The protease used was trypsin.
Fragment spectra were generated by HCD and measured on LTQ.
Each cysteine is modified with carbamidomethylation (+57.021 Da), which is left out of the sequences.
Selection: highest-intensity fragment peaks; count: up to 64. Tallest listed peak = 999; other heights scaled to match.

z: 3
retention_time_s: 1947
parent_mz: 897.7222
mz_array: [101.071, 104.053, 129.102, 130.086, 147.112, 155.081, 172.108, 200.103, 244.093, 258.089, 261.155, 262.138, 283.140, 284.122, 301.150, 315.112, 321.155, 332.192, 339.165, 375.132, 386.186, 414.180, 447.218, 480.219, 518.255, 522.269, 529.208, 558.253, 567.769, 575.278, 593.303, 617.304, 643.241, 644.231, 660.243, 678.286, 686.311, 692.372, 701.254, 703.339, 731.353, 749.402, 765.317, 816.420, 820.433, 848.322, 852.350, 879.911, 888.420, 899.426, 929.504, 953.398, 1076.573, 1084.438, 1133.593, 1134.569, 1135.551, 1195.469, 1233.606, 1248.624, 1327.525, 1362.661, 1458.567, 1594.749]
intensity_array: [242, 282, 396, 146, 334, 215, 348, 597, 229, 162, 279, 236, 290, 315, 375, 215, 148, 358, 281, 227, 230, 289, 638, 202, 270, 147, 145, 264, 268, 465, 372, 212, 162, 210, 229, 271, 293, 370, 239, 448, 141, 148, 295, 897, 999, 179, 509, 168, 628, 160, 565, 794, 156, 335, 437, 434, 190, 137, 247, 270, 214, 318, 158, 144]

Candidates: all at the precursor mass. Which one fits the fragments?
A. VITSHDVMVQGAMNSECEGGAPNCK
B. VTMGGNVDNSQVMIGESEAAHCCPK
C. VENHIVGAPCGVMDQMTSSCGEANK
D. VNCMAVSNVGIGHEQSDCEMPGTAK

C fits best.

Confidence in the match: 0.99
Marked peaks:
| m/z | ion |
|---|---|
| 147.112 | y1 |
| 261.155 | y2 |
| 332.192 | y3 |
| 518.255 | y5 |
| 678.286 | y6 |
| 765.317 | y7 |
| 852.350 | y8 |
| 953.398 | y9 |
| 1084.438 | y10 |
| 1327.525 | y12 |
| 1458.567 | y13 |
| 480.219 | b4 |
| 593.303 | b5 |
| 692.372 | b6 |
| 820.433 | b8 |
| 567.769 | b11²⁺ |
| 1233.606 | b12 |
| 617.304 | b12²⁺ |
| 129.102 | y1-H2O |
| 130.086 | y1-NH3 |
| 1195.469 | y11-NH3 |
| 315.112 | int. PCG |
| 375.132 | int. MDQ |
| 414.180 | int. PCGV |
| 660.243 | int. PCGVMD |
| 101.071 | Imm-Q |
| 104.053 | Imm-M |